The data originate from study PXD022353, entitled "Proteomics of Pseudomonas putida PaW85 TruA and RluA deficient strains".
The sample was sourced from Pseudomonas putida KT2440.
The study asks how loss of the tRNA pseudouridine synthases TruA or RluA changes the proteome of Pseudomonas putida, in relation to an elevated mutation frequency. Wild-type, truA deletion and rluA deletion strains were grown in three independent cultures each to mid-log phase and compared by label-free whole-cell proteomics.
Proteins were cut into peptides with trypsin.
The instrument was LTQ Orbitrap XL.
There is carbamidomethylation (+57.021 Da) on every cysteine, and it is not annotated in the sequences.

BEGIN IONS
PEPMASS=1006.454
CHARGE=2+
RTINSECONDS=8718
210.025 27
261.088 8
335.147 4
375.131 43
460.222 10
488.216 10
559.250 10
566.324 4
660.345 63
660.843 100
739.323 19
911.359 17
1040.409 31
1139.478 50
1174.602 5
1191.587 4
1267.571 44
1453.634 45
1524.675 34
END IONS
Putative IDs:
1) MENIAWKVEGDQFECR: 0.99
Intensity explained: 62%
Bonds covered: 10 of 15
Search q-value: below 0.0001
Source protein: Outer membrane protein, OmpA family (PP_1087, Q88NW6)
Location: 30-45
Protein's organism: Pseudomonas putida
Assignments: y9 at 1139.478; y11 at 1453.634; y10 at 1267.571; b3 at 375.131; y12 at 1524.675; y8 at 1040.409; y5 at 739.323; y7 at 911.359; b4 at 488.216; b5 at 559.250; a4 at 460.222; b2 at 261.088; y2 at 335.147